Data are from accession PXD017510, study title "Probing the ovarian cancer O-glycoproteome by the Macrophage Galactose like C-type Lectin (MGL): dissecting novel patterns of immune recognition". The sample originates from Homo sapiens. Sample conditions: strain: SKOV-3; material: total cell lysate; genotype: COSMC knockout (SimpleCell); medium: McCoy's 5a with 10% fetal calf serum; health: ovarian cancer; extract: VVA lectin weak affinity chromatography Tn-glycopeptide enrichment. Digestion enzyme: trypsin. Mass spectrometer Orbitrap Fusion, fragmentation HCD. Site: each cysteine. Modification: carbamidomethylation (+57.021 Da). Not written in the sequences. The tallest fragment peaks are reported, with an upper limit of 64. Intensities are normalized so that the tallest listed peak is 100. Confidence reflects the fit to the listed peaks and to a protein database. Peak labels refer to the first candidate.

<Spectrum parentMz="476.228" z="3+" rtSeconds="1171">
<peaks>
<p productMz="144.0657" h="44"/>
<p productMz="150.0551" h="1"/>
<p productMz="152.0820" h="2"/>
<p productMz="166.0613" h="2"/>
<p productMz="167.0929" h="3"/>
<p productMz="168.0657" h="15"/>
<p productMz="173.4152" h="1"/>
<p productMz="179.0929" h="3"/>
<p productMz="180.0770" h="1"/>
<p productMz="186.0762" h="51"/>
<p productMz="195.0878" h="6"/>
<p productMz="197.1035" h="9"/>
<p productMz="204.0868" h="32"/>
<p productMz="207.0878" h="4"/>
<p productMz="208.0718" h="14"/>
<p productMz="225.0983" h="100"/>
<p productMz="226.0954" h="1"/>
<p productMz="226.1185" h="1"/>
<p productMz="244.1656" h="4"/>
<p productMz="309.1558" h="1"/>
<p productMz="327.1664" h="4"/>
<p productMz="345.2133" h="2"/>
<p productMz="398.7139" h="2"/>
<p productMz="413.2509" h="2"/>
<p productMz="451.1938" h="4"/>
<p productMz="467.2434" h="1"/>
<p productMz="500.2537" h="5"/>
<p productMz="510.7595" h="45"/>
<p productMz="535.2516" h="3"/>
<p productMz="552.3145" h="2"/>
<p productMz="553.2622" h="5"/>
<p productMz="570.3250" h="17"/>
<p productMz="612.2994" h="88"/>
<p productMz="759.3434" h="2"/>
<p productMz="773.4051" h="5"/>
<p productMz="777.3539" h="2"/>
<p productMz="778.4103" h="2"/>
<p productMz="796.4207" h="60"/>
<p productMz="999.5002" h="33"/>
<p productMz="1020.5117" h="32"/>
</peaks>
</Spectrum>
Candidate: unknown
Precursor neutral mass: 1425.662 Da